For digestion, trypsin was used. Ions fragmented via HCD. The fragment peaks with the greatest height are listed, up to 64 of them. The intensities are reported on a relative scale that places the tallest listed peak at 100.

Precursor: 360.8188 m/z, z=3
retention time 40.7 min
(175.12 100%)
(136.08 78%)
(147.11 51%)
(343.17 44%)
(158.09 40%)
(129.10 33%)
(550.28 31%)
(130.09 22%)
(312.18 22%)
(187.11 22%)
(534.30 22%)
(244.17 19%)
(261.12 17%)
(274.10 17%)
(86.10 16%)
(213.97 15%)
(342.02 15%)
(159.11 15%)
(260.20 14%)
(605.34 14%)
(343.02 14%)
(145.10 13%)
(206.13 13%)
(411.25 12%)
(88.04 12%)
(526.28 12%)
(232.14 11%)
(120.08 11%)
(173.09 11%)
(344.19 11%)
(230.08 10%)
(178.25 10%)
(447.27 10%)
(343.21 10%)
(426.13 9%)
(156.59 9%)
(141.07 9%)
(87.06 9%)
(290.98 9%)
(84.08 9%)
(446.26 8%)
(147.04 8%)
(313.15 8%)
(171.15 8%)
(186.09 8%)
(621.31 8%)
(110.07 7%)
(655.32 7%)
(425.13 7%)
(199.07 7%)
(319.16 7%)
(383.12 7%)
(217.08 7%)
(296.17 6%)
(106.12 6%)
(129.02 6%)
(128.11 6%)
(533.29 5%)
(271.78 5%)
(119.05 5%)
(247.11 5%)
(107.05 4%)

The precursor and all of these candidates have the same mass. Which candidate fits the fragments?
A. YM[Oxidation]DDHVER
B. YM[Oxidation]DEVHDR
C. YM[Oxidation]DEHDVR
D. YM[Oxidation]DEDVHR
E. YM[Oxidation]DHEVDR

Answer: D

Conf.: 98%
Annotation: 88.04 Imm-D | 110.07 Imm-H | 136.08 Imm-Y | 156.59 y2++ | 158.09 y1-NH3+ | 175.12 y1+ | 206.13 y3++ | 247.11 b2-CH4SO+ | 312.18 y2+ | 319.16 y5-H2O++ | 411.25 y3+ | 426.13 b3+ | 526.28 y4+ | 655.32 y5+